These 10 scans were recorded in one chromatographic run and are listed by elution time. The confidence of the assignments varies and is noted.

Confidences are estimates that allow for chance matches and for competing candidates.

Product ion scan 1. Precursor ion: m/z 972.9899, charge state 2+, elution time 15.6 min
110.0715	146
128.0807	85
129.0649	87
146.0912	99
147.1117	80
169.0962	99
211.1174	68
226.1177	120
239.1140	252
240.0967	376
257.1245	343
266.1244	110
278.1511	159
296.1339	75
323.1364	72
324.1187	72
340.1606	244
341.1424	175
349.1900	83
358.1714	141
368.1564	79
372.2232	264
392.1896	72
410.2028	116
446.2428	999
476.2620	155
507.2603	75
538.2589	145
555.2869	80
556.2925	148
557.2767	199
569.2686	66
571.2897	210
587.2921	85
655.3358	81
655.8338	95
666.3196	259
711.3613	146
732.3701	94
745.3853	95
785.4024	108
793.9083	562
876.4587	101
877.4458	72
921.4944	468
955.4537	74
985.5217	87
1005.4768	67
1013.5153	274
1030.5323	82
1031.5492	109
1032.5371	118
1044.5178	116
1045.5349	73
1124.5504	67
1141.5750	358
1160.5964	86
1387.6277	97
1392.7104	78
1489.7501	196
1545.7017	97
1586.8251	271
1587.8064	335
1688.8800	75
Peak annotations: {"147.11": "y1", "278.15": "y2", "349.19": "y3", "446.24": "y4", "711.36": "y6", "921.49": "y8", "1392.71": "y12", "1489.75": "y13", "745.39": "y13^2", "1586.83": "y14", "793.91": "y14^2", "257.12": "b2", "358.17": "b3", "557.28": "y5-17", "1032.54": "y9-17", "1160.60": "y10-17", "785.40": "y14-17^2", "239.11": "b2-18", "240.10": "b2-17", "340.16": "b3-18", "341.14": "b3-17", "1005.48": "b9-18", "169.10": "internal PA", "226.12": "internal QP", "266.12": "internal HQ", "410.20": "internal PPSQ", "476.26": "internal QPLH", "538.26": "internal PPSQQ", "569.27": "internal PSQQQ", "666.32": "internal PPSQQQ", "110.07": "imm(H)"}
Proposed peptide: QQTPPSQQQPLHQPAMK selected as M+1 - 0.99
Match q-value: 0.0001

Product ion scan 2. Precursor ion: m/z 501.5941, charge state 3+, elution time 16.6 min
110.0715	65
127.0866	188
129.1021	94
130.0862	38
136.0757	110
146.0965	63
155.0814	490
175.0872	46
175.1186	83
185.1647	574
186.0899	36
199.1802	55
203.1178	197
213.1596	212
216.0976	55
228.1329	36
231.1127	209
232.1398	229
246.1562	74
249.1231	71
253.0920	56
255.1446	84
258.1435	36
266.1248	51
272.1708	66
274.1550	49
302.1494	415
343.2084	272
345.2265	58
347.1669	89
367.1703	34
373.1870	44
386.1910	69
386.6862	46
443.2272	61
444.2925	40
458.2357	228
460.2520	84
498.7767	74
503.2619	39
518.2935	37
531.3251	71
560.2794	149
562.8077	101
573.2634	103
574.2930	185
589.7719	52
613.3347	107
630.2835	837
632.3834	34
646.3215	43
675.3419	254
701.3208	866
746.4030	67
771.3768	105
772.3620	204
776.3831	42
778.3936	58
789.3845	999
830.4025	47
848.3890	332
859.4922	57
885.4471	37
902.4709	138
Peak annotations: {"518.29": "y4", "746.40": "y6", "859.49": "y7", "498.78": "y8^2", "562.81": "y10^2", "613.33": "y11^2", "129.10": "y1-18", "130.09": "y1-17", "258.14": "y2-17", "249.12": "a2", "110.07": "imm(H)"}
Proposed peptide: EFTGAHIDIDKQK selected as M+1 - 0.85
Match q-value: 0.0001

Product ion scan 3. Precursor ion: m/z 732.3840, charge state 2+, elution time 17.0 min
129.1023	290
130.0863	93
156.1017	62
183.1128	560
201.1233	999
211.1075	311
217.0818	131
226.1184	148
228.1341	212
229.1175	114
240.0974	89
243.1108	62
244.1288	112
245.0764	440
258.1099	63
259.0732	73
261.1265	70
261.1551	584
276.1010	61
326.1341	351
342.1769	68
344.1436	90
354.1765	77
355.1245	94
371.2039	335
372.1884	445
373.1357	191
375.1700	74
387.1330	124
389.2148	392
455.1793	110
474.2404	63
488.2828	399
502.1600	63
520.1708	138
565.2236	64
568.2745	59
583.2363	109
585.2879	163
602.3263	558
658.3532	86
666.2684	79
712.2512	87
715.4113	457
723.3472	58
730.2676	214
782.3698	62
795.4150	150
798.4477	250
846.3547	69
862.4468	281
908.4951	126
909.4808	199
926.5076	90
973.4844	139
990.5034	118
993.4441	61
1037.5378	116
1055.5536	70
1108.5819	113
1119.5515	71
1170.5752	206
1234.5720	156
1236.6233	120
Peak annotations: {"658.35": "y6", "795.42": "y7", "908.50": "y8", "1037.54": "y9", "1108.58": "y10", "1236.62": "y11", "228.13": "b2", "211.11": "b2-17"}
Proposed peptide: VQQAELHTGS[Formyl]LPR - 0.25; alternatively VQQAELHT[Formyl]GSLPR - 0.15

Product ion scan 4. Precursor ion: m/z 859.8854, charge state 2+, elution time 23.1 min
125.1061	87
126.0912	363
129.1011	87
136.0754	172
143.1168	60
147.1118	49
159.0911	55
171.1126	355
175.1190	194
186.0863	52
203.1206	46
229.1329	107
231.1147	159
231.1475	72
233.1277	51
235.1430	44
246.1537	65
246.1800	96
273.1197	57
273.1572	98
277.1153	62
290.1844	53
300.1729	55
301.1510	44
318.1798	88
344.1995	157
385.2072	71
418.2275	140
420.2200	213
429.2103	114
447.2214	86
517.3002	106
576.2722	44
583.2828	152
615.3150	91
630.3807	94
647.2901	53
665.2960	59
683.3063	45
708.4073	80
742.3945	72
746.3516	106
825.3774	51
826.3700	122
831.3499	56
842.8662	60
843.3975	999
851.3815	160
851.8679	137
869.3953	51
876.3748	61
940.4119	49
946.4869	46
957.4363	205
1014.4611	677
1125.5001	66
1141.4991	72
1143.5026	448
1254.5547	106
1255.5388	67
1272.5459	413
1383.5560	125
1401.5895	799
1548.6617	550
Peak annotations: {"175.12": "y1", "246.15": "y2", "420.22": "y4", "583.28": "y5", "746.35": "y6", "843.40": "y7", "957.44": "y8", "1014.46": "y9", "1143.50": "y10", "1272.55": "y11", "1401.59": "y12", "1548.66": "y13", "171.11": "b1", "318.18": "b2", "447.22": "b3", "576.27": "b4", "876.37": "b7", "229.13": "y2-17", "825.38": "y7-18", "826.37": "y7-17", "940.41": "y8-17", "1125.50": "y10-18", "300.17": "b2-18", "301.15": "b2-17", "429.21": "b3-18", "143.12": "a1", "290.18": "a2", "851.38": "precursor-17^2", "277.12": "internal FE", "136.08": "imm(Y)"}
Proposed peptide: [Acetyl]-KFEEEGNPYYSSAR - 0.90
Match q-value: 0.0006

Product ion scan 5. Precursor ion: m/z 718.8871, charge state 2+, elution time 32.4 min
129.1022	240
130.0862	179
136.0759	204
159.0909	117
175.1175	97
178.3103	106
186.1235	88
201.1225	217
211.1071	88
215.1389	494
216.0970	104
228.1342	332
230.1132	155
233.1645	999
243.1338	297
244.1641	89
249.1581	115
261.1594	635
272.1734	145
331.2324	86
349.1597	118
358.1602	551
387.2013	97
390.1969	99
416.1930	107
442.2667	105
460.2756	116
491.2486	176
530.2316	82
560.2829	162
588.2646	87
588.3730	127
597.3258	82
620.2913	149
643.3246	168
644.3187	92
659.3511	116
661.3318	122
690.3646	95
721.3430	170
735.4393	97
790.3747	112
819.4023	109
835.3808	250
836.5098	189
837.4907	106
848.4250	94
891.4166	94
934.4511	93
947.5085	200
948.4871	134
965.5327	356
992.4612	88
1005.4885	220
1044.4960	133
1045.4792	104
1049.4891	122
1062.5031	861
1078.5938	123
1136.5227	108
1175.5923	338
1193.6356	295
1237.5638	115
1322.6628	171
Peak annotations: {"331.23": "y3", "460.28": "y4", "588.37": "y5", "735.44": "y6", "965.53": "y8", "1078.59": "y9", "1193.64": "y10", "597.33": "y10^2", "1322.66": "y11", "243.13": "b2", "358.16": "b3", "129.10": "y1-18", "130.09": "y1-17", "442.27": "y4-18", "947.51": "y8-18", "948.49": "y8-17", "215.14": "a2", "491.25": "internal IETF"}
Proposed peptide: IEDIETFKEALK selected as M+1 - 0.99
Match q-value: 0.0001

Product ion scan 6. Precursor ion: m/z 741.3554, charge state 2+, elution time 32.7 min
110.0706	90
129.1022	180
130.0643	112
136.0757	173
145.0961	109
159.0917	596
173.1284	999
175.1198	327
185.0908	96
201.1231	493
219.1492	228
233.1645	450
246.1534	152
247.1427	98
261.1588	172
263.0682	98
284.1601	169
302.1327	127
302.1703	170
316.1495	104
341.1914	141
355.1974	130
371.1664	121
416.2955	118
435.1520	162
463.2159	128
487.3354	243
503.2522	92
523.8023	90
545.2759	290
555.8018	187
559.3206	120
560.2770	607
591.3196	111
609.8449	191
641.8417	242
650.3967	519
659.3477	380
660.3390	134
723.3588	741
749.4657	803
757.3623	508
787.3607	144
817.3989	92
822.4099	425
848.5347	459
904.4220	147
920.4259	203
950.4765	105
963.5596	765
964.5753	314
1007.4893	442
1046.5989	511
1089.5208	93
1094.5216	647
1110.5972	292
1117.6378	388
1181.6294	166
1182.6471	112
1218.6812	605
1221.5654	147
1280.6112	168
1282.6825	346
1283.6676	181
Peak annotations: {"341.19": "y3", "545.28": "y5", "757.36": "y7", "920.43": "y8", "1221.57": "y11", "261.16": "b2", "463.22": "b4", "822.41": "b7", "233.16": "a2", "110.07": "imm(H)", "136.08": "imm(Y)"}
Proposed peptide: FLSDVYPDGFKGH - 0.80

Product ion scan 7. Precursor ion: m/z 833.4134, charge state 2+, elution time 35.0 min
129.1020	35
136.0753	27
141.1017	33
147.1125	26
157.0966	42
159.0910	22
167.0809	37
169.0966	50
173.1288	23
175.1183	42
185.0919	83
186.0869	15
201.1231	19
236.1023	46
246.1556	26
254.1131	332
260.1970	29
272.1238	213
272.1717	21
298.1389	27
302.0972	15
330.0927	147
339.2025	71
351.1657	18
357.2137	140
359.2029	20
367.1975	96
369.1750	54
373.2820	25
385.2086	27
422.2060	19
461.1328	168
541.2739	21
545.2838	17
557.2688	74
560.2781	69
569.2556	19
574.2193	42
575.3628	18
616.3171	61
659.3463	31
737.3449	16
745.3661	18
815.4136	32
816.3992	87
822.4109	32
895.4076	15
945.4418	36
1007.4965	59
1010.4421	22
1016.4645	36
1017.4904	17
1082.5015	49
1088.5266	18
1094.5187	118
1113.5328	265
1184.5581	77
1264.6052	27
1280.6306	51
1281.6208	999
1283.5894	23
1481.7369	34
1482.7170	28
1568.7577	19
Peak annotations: {"175.12": "y1", "272.17": "y2", "359.20": "y3", "545.28": "y4", "616.32": "y5", "745.37": "y6", "816.40": "y7", "945.44": "y8", "1113.53": "y10", "557.27": "y10^2", "1184.56": "y11", "1281.62": "y12", "1481.74": "y14", "1568.76": "y15", "185.09": "b2", "272.12": "b3", "385.21": "b4", "1264.61": "y12-17", "167.08": "b2-18", "254.11": "b3-18", "367.20": "b4-18", "157.10": "a2", "357.21": "a4", "141.10": "internal PA-28", "169.10": "internal PA", "173.13": "internal SI-28", "201.12": "internal SI", "298.14": "internal PAE", "369.18": "internal APAE", "569.26": "internal PAEAEA", "159.09": "imm(W)"}
Proposed peptide: PSSIPAPAEAEAWSPR - 0.99
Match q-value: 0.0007

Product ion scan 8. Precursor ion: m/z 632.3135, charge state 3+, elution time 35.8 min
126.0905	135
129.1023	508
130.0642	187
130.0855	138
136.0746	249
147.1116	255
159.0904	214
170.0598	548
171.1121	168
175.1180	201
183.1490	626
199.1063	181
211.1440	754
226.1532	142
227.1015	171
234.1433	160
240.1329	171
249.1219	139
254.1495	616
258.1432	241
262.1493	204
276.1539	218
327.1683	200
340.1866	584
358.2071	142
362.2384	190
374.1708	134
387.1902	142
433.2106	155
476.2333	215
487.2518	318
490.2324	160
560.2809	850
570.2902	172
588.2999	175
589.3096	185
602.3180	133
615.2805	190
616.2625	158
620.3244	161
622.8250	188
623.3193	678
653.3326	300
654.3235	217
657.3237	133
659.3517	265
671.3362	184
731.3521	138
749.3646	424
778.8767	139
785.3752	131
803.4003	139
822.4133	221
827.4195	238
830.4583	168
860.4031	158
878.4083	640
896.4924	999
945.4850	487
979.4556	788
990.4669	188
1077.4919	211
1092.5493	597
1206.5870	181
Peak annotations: {"147.11": "y1", "234.14": "y2", "362.24": "y3", "620.32": "y5", "749.36": "y6", "878.41": "y7", "979.46": "y8", "490.23": "y8^2", "1092.55": "y9", "1206.59": "y10", "654.32": "y11^2", "211.14": "b2", "340.19": "b3", "487.25": "b4", "588.30": "b5", "803.40": "b7", "129.10": "y1-18", "130.09": "y1-17", "602.32": "y5-18", "731.35": "y6-18", "860.40": "y7-18", "570.29": "b5-18", "671.34": "b6-18", "785.38": "b7-18", "183.15": "a2", "240.13": "internal EK-18", "249.12": "internal FT", "258.14": "internal EK", "387.19": "internal EEK"}
Proposed peptide: [Delta:H(2)C(2)]-IAEFTTNLTEEEEKSK - 0.90
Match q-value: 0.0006

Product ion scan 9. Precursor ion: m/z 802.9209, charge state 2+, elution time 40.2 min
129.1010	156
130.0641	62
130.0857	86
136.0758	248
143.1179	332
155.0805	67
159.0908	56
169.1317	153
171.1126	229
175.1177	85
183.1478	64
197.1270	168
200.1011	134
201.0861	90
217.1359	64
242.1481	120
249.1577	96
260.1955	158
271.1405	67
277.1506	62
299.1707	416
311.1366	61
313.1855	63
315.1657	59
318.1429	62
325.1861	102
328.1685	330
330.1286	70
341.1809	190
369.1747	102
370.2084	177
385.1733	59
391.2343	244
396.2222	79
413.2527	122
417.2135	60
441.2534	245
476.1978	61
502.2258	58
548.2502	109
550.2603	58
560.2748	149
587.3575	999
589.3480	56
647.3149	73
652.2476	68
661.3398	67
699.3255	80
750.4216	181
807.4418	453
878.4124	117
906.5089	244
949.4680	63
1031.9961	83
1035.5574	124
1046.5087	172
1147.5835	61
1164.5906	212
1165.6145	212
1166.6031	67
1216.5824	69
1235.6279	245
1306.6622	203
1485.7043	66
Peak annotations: {"260.20": "y2", "391.23": "y3", "587.36": "y5", "750.42": "y6", "807.44": "y7", "906.51": "y8", "1035.56": "y9", "1164.59": "y10", "1235.63": "y11", "1306.66": "y12", "171.11": "b2", "299.17": "b3", "370.21": "b4", "699.33": "b7", "129.10": "y1-18", "130.09": "y1-17", "1147.58": "y10-17", "143.12": "a2", "169.13": "internal PV-28", "197.13": "internal PV", "200.10": "internal QA", "201.09": "internal AE", "242.15": "internal LQ", "271.14": "internal QAA", "313.19": "internal LQA", "318.14": "internal GYP", "328.17": "internal PVM", "330.13": "internal AEE", "417.21": "internal VGYP", "441.25": "internal PVMI", "136.08": "imm(Y)"}
Proposed peptide: GLQAAEEVGYPVMIK - 0.99
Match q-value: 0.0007
Specificity: one end was not made by the enzyme

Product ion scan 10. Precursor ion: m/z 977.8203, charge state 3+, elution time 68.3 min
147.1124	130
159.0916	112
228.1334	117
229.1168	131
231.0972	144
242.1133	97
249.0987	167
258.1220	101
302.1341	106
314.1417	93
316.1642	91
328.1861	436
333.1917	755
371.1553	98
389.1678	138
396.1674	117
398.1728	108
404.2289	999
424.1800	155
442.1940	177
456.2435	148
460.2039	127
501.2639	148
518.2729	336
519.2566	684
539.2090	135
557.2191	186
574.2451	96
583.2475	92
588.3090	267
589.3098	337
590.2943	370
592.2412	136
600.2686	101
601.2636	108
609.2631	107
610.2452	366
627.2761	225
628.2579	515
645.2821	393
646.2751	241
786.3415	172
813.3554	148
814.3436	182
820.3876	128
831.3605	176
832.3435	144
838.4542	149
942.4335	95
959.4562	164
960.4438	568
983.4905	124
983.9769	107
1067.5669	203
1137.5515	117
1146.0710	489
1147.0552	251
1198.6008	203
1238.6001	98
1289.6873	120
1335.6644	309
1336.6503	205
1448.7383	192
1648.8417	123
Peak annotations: {"404.23": "y3", "588.31": "y5", "838.45": "y7", "1067.57": "y9", "1198.60": "y10", "1335.66": "y11", "1448.74": "y12", "1648.84": "y14", "1146.07": "y20^2", "1238.60": "y22^2", "229.12": "b2", "328.19": "b3", "456.24": "b4", "983.49": "b18^2", "1137.55": "y20-17^2"}
Proposed peptide: S[Formyl]LVQANPEVAMDSIIHMTQHISPTQR - 0.50; alternatively [Formyl]-SLVQANPEVAMDSIIHMTQHISPTQR - 0.40

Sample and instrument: The sample was digested using trypsin. The instrument was Orbitrap Fusion Lumos, and the fragmentation method was HCD.